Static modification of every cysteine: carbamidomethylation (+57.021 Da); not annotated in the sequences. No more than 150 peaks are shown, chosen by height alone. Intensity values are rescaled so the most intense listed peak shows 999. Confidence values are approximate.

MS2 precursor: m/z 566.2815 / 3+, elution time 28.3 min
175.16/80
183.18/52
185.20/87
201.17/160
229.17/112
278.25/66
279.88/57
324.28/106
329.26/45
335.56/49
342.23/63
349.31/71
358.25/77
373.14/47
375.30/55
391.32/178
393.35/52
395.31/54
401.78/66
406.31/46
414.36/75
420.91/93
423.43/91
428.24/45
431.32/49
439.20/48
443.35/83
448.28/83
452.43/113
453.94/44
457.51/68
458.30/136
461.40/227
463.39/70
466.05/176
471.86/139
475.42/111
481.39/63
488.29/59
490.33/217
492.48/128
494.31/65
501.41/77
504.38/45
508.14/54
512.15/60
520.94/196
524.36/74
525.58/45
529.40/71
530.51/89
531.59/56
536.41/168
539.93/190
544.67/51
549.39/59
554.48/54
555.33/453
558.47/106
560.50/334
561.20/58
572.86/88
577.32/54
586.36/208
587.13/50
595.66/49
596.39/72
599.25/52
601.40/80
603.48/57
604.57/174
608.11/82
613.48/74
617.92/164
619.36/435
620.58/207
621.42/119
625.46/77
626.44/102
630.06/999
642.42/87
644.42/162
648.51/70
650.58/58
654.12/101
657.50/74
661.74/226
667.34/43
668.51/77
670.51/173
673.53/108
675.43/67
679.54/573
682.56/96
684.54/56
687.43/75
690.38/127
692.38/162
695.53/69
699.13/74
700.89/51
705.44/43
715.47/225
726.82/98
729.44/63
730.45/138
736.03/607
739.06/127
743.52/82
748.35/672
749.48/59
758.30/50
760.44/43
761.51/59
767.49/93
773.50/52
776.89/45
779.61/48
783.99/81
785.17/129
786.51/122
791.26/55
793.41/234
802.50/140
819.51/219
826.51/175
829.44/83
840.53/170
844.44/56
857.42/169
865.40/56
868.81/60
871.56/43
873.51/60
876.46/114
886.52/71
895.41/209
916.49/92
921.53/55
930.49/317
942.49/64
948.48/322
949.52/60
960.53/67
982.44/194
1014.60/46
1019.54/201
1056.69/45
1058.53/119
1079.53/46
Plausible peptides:
- KRGPFESFEEVSER, 99%
Molecular formula: C74H113N21O25 | Theoretical neutral mass: 1695.8216 Da | Mass error: +0.6 ppm | Cleavages seen: 11 of 13 | Measured neutral mass: 1695.823 Da
Ions assigned: y10²⁺ 630.06; y6 748.35; y5 619.36; prec-H2O³⁺ 560.50; b6 715.47; y4 490.33; y7 895.41; b5 586.36; y8 982.44; b9²⁺ 539.93; y3 391.32; b10²⁺ 604.57; b7 802.50; y13²⁺ 785.17; b8²⁺ 475.42; b3-H2O 324.28; b11²⁺ 654.12; y7²⁺ 448.28; y1 175.16; b3 342.23; y6 isotope 749.48

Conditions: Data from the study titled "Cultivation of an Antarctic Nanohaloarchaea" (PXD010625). Conditions of this sample: run type: fraction series; organism: Candidatus Nanohaloarchaeum antarcticus with Halorubrum lacusprofundi (enrichment co-culture); material: cells (whole cell protein extract); extract: SDS-PAGE gel slice, in-gel trypsin digest; fraction: gel slice below 52 kDa. The peptides result from digestion with trypsin. Analysis was carried out on Orbitrap Fusion Lumos. Fragments were measured at unit resolution, so match them within 0.5 m/z.